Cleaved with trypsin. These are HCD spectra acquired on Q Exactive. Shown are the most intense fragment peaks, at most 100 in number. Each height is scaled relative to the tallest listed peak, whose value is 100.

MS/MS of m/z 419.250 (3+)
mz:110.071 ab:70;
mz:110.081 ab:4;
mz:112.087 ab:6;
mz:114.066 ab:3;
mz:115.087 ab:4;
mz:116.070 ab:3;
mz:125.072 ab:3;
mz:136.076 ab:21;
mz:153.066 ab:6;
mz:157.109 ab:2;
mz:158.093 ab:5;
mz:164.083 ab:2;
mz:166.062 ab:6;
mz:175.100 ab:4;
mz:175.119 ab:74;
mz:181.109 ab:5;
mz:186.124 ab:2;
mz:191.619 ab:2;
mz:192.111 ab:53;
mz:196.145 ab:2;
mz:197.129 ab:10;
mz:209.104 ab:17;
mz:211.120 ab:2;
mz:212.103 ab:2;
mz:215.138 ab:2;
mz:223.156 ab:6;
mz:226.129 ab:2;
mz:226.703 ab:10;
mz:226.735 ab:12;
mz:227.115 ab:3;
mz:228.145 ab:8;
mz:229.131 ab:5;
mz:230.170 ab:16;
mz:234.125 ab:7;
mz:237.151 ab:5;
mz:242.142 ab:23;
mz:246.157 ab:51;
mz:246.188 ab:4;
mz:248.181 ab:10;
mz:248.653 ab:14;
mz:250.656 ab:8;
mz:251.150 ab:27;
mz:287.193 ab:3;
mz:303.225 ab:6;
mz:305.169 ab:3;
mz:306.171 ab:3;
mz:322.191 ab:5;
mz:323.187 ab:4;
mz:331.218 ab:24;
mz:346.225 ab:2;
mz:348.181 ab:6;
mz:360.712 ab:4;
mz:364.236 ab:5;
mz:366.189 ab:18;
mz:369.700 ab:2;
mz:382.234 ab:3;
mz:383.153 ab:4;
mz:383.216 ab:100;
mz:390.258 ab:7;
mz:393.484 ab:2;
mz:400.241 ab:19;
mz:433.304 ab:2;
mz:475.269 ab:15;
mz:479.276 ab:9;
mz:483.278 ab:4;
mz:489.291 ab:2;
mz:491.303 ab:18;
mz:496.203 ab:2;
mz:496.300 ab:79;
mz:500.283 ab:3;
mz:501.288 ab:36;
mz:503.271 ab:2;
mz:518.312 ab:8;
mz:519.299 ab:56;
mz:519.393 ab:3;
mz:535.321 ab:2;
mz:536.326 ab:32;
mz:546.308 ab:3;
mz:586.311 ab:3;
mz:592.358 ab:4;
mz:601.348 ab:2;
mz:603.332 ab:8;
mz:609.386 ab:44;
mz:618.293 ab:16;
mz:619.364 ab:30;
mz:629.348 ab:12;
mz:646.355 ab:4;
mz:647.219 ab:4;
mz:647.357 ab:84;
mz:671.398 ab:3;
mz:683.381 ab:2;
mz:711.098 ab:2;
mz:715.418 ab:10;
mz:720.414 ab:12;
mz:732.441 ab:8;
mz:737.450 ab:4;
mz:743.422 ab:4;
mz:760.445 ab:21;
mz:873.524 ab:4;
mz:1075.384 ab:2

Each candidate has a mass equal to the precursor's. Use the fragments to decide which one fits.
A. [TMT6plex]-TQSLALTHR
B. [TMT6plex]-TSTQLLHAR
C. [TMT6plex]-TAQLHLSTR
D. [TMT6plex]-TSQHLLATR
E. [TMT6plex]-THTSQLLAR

B, namely [TMT6plex]-TSTQLLHAR.

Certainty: 0.90
Ion assignments:
- 175.119: y1+
- 246.157: y2+
- 383.216: y3+
- 192.111: y3++
- 496.300: y4+
- 248.653: y4++
- 609.386: y5+
- 737.450: y6+
- 331.218: b1+
- 519.299: b3+
- 647.357: b4+
- 760.445: b5+
- 873.524: b6+
- 157.109: y1-H2O+
- 158.093: y1-NH3+
- 228.145: y2-H2O+
- 229.131: y2-NH3+
- 366.189: y3-NH3+
- 479.276: y4-NH3+
- 592.358: y5-NH3+
- 720.414: y6-NH3+
- 360.712: y6-NH3++
- 400.241: b2-H2O+
- 501.288: b3-H2O+
- 629.348: b4-H2O+
- 743.422: b5-NH3+
- 303.225: a1+
- 390.258: a2+
- 491.303: a3+
- 619.364: a4+
- 732.441: a5+
- 181.109: int(HA-CO)
- 209.104: int(HA)
- 223.156: int(LH-CO)
- 251.150: int(LH)
- 322.191: int(LHA)
- 364.236: int(LLH)
- 110.071: Imm-H
- 112.087: Imm-R-NH3
- 230.170: tag ion